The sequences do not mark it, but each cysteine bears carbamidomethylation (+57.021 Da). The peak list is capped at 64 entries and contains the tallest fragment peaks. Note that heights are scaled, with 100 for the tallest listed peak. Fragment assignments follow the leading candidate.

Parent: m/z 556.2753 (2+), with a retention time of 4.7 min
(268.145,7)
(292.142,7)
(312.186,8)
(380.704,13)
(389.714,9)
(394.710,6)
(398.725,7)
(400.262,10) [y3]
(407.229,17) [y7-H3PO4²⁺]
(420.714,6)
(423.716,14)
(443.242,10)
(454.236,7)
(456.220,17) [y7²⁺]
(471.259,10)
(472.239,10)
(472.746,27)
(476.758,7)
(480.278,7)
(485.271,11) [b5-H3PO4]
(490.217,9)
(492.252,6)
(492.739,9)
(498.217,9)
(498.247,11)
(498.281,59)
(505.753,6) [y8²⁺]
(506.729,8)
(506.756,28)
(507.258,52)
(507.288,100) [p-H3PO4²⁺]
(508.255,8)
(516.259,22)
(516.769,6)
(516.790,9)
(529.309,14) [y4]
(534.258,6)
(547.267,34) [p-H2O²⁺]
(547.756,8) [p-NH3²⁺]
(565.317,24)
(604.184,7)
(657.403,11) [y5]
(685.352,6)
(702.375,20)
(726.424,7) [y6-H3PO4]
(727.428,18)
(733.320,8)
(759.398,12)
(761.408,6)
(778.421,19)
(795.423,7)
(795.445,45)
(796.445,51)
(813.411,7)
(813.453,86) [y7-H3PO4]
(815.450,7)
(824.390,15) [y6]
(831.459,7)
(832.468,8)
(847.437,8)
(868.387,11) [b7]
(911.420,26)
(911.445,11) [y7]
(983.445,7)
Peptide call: TVSS[Phospho]KERPK
Probability: 90%
Other candidates: TVS[Phospho]SKERPK, probability 5%
The site of the modification is ambiguous.
Calculated mass: 1110.5434 Da
Precursor mass error: -6.6 ppm
Matched intensity: 34%
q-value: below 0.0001
Protein: Regulator of nonsense transcripts 2 (UPF2, Q9HAU5)
Protein's organism: Homo sapiens
Stretches of unproven order: P8-K9

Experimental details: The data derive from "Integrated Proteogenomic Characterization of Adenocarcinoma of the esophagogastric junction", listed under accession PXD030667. Organism of origin: Homo sapiens. Tissue ground in liquid nitrogen, Triton X-100 lysis, TCA precipitation, trypsin digestion; IMAC phosphopeptide enrichment for phosphoproteome; nanoElute nanoLC on 25 cm C18 column, timsTOF Pro in PASEF mode. The proteins were cleaved with trypsin.